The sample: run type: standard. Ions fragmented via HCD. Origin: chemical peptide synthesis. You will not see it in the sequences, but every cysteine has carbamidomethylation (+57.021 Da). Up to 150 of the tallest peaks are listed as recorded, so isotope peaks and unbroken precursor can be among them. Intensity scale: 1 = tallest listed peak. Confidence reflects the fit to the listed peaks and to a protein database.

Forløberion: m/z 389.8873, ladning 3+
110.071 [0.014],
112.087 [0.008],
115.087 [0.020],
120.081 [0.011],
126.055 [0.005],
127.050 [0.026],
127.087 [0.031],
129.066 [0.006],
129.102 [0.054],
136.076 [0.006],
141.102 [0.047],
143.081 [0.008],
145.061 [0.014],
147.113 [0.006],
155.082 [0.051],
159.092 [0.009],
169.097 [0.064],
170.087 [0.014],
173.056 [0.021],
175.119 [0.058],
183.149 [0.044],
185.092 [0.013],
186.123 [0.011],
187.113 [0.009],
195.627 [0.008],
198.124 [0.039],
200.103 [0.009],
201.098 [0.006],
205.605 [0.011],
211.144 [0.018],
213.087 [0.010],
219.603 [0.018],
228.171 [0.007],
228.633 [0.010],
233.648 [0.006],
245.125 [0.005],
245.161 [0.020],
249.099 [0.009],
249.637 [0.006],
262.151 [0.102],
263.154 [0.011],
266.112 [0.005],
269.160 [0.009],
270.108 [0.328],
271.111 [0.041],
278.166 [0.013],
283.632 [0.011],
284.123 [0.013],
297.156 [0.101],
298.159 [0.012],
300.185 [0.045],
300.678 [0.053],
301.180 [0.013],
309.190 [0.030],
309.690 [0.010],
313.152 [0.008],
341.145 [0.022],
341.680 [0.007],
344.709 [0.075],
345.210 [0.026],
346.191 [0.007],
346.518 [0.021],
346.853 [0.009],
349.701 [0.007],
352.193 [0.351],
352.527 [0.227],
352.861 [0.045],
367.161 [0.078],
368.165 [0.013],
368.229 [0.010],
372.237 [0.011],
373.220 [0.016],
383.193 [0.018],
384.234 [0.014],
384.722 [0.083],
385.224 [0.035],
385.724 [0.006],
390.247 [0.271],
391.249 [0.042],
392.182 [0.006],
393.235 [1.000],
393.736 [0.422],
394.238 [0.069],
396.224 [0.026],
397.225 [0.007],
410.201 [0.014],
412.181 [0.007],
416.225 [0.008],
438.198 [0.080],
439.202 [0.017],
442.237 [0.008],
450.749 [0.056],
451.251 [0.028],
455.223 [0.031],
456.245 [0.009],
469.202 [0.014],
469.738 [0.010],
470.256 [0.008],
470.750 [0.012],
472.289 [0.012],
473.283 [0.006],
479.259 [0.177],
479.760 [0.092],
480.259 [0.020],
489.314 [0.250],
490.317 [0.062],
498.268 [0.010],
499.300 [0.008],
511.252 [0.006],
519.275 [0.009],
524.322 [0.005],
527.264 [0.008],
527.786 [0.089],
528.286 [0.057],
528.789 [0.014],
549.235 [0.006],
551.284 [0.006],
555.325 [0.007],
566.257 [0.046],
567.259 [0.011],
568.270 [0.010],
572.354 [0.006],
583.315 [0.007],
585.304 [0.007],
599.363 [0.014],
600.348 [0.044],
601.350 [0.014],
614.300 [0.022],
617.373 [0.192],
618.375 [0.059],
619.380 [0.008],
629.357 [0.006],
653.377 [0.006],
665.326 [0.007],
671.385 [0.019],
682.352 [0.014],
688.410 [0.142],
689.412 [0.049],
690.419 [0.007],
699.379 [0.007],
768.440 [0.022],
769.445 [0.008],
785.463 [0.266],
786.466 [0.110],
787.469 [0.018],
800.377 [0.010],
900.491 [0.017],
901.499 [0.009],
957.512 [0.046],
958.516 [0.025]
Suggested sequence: LPGDPAQVKSR
Confidence: confident, 99%
Precursor error: -0.6 ppm; Neutral mass: 1166.640 Da; Residues the ladder does not order: none
Marked peaks: 175.119 [y1], 262.151 [y2], 195.627 [y3++], 489.314 [y4], 245.161 [y4++], 617.373 [y5], 309.190 [y5++], 688.410 [y6], 344.709 [y6++], 785.463 [y7], 393.235 [y7++], 900.491 [y8], 450.749 [y8++], 957.512 [y9], 479.259 [y9++], 527.786 [y10++], 352.193 [y10+++], 211.144 [b2], 383.193 [b4], 551.284 [b6], 245.125 [y2-NH3], 372.237 [y3-H2O], 373.220 [y3-NH3], 187.113 [y3-NH3++], 472.289 [y4-NH3], 599.363 [y5-H2O], 600.348 [y5-NH3], 300.185 [y5-H2O++], 300.678 [y5-NH3++], 671.385 [y6-NH3], 768.440 [y7-NH3], 384.234 [y7-H2O++], 384.722 [y7-NH3++], 442.237 [y8-NH3++], 470.256 [y9-H2O++], 470.750 [y9-NH3++], 519.275 [y10-NH3++], 183.149 [a2], 127.087 [internal PG-CO], 141.102 [internal PA-CO], 145.061 [internal GD-CO], 155.082 [internal PG], 169.097 [internal PA], 173.056 [internal GD], 185.092 [internal DP-CO], 200.103 [internal AQ], 213.087 [internal DP], 228.171 [internal VK], 270.108 [internal PGD], 284.123 [internal DPA], 297.156 [internal PAQ], 341.145 [internal GDPA], 367.161 [internal PGDP], 396.224 [internal PAQV], 412.181 [internal DPAQ], 438.198 [internal PGDPA], 524.322 [internal PAQVK], 566.257 [internal PGDPAQ], 112.087 [imm(R-NH3)], 263.154 [y2 isotope], 271.111 [internal PGD isotope], 298.159 [internal PAQ isotope], 301.180 [y5-NH3++ isotope], 309.690 [y5++ isotope], 345.210 [y6++ isotope], 352.527 [y10+++ isotope], 352.861 [y10+++ 2nd isotope], 368.165 [internal PGDP isotope], 385.224 [y7-NH3++ isotope], 385.724 [y7-NH3++ 2nd isotope], 393.736 [y7++ isotope], 394.238 [y7++ 2nd isotope], 397.225 [internal PAQV isotope], 439.202 [internal PGDPA isotope], 451.251 [y8++ isotope], 479.760 [y9++ isotope], 480.259 [y9++ 2nd isotope], 490.317 [y4 isotope], 528.286 [y10++ isotope], 528.789 [y10++ 2nd isotope], 567.259 [internal PGDPAQ isotope], 601.350 [y5-NH3 isotope], 618.375 [y5 isotope], 619.380 [y5 2nd isotope], 689.412 [y6 isotope], 690.419 [y6 2nd isotope], 769.445 [y7-NH3 isotope], 786.466 [y7 isotope], 787.469 [y7 2nd isotope], 901.499 [y8 isotope], 958.516 [y9 isotope]